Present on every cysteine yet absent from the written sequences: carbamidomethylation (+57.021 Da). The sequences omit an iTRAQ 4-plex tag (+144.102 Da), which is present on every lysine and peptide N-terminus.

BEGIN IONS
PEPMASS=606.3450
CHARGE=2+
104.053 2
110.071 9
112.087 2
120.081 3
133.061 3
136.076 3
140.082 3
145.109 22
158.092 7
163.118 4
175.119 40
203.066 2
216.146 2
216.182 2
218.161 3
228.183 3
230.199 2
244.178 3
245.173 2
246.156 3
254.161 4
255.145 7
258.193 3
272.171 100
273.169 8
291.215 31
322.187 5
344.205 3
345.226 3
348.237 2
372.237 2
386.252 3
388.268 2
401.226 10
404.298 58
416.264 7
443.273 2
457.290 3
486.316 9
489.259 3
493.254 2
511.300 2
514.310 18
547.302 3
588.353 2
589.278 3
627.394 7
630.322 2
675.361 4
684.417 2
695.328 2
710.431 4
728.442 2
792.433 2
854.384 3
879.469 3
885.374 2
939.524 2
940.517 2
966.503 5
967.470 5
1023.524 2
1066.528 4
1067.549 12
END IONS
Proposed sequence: QAGLLTPDPR, 0.99
Mods: only the fixed ones; Elemental formula: C50[13C]3H90N15[15N]O16; Error: -3.1 ppm; Intensity explained: 52%; Bonds covered: 8 of 9; Protein match: Small ribosomal subunit protein uS9m (Mrps9, Q9D7N3); Residues: 360-369; Neutral mass: 1210.675 Da; Order not shown by the fragments: P7-D8
Peak annotations:
mz,ion
272.171,y2
175.119,y1
145.109,intact tag
514.310,b4
401.226,b3
486.316,a4
273.169,b1
627.394,b5
158.092,y1-NH3
255.145,y2-NH3
254.161,y2-H2O
710.431,b6-H2O
344.205,b2
940.517,b8
112.087,imm(R-NH3)
728.442,b6
245.173,a1
939.524,y9

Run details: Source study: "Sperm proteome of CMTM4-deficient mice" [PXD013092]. Sample species: Mus musculus. Sample details: material: sperm; itraq mix: Cmtm4 knockout and wild type. Peptides were produced with trypsin as the protease. Instrument of acquisition: Q Exactive.